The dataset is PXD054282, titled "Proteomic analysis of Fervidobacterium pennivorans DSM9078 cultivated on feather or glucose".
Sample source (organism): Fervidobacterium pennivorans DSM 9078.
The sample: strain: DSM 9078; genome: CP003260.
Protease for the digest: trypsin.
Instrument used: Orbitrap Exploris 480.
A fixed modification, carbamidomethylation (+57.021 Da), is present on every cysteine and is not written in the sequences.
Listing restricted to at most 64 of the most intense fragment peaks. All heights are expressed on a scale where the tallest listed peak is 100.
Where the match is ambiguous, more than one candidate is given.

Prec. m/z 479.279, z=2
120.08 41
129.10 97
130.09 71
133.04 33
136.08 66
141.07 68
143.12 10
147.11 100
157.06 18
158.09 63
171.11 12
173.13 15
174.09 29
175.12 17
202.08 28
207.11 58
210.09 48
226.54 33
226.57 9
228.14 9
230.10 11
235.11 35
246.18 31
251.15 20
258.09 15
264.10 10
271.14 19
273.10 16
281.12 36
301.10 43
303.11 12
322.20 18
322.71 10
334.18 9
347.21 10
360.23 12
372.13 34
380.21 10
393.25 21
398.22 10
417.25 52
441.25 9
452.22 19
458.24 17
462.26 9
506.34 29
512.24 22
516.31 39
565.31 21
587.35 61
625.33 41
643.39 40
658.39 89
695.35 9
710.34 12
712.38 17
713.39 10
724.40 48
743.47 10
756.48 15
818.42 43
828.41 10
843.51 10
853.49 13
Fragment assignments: y1 +K (147.11); y2 +V (246.18); y3 +F (393.25); y4 +L (506.34); y5 +H (643.39); y5^2 (322.20); y6 +L (756.48); y7 +S (843.51); b2 +NS (202.08); b4 +LH (452.22); b5 +L (565.31); b6 +F (712.38); y1-18 (129.10); y1-17 (130.09); b6-17 (695.35); a2 (174.09); int(LFV) (360.23); int(HLF) (398.22); imm F (120.08)
Suggested sequence: NSLHLFVK
Estimated probability: 99%
Elemental formula: C45H72N12O11 | Calculated monoisotopic mass: 956.5444 Da | Matched intensity: 33% | Protein: Cell division protein FtsA (Ferpe_0379, H9UAH6) | Residues: 127-134 | Protein's organism: Fervidobacterium pennivorans | Neutral mass: 956.543 Da | Order not fixed by the main ion series: none